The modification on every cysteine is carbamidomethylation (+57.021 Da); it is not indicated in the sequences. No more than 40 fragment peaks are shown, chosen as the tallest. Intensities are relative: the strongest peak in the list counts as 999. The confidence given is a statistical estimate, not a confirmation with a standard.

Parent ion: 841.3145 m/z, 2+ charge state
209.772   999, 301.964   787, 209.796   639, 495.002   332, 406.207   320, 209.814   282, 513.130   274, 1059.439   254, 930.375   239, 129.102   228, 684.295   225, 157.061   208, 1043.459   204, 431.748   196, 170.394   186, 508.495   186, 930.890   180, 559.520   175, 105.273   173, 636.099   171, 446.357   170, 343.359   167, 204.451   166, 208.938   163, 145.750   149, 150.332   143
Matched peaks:
y4+ 406.21
y6+ 684.30
y9+ 1059.44
Candidate peptides:
* CSGCGTEM(+15.99)VYDSGSR, probability 60%
* other, probability 40%

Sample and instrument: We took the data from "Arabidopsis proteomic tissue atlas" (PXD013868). Sample organism: Arabidopsis thaliana. Sample conditions: strain: Columbia-0; genotype: wild type. Digest: trypsin. Which instrument and fragmentation? Q Exactive HF and HCD.